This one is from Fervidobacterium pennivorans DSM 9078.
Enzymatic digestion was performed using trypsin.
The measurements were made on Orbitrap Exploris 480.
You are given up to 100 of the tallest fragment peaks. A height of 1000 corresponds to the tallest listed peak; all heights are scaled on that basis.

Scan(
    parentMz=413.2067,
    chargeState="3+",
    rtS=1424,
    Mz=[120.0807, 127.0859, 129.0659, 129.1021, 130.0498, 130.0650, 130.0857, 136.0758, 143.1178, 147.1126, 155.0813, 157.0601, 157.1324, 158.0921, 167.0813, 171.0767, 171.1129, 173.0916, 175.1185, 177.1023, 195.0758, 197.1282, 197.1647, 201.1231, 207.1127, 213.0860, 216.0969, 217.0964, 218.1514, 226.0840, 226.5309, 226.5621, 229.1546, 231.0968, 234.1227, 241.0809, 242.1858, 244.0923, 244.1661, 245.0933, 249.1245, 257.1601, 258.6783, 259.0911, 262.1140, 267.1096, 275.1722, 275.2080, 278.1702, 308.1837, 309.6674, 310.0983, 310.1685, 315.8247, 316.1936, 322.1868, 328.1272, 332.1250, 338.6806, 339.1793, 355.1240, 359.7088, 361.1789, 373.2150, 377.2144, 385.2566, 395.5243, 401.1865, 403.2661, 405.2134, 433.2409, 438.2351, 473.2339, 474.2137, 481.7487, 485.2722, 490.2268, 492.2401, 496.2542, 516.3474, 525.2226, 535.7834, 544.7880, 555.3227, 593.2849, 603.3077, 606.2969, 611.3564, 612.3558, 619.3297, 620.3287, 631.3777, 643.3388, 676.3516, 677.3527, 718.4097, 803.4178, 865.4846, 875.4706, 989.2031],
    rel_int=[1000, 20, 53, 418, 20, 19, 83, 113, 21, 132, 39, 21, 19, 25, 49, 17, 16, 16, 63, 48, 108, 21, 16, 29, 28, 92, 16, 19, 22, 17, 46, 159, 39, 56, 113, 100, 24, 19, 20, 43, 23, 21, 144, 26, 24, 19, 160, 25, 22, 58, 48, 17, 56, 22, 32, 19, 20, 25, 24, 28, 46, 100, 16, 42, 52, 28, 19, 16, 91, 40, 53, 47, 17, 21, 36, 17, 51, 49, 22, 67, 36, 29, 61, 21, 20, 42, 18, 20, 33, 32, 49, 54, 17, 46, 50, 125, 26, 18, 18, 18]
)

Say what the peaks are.
m/z 147.11: y1
m/z 218.15: y2
m/z 275.17: y3
m/z 403.27: y4
m/z 516.35: y5
m/z 258.68: y5^2
m/z 631.38: y6
m/z 316.19: y6^2
m/z 718.41: y7
m/z 359.71: y7^2
m/z 865.48: y8
m/z 433.24: y8^2
m/z 259.09: b2
m/z 129.10: y1-H2O
m/z 130.09: y1-NH3
m/z 201.12: y2-NH3
m/z 257.16: y3-H2O
m/z 385.26: y4-H2O
m/z 481.75: y9-NH3^2
m/z 241.08: b2-H2O
m/z 355.12: b3-H2O
m/z 231.10: a2
m/z 129.07: GA internal
m/z 216.10: EN-CO internal
m/z 226.08: EN-H2O internal
m/z 242.19: IK internal
m/z 244.09: EN internal
m/z 120.08: imm. F

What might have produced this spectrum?
EENFSDIKGAK
Confidence: 99%

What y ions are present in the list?
y1, y2, y3, y4, y5, y6, y7 and y8.